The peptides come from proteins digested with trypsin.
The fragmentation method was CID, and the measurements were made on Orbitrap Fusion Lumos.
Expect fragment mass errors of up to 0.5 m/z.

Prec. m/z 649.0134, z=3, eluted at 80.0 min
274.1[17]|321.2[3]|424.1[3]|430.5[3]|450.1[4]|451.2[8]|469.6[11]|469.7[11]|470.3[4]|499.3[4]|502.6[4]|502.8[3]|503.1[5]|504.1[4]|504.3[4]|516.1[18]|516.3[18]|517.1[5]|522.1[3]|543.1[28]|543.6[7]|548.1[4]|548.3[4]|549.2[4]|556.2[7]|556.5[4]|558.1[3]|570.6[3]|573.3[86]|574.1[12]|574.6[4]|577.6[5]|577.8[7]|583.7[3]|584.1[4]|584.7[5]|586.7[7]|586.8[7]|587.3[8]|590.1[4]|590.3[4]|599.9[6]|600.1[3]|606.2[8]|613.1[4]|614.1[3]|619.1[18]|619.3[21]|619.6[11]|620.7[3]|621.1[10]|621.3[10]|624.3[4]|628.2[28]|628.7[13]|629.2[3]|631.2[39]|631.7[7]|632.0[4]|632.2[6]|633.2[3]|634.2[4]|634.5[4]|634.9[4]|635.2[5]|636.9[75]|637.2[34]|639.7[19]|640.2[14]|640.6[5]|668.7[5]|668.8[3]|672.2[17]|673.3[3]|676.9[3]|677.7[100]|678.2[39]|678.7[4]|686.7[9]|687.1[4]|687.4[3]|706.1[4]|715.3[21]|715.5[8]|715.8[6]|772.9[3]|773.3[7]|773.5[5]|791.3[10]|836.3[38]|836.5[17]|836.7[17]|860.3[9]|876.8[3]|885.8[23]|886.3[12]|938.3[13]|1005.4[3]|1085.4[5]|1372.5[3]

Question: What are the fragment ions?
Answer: {"274.1": "y2", "469.7": "b5^2+", "516.3": "y3", "517.1": "y3 isotope", "543.1": "b6^2+", "573.3": "y4", "628.2": "b8-18^2+", "636.9": "b8^2+", "672.2": "y5", "673.3": "y5 isotope", "677.7": "b9-18^2+", "686.7": "b9^2+", "715.3": "b10^2+", "791.3": "b4", "836.3": "b11^2+", "860.3": "y7", "885.8": "b12^2+", "938.3": "b5", "1085.4": "b6", "1372.5": "b9"}

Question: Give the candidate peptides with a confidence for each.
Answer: (tmtpro)-DLEEFFSTVGK(glut)VR - good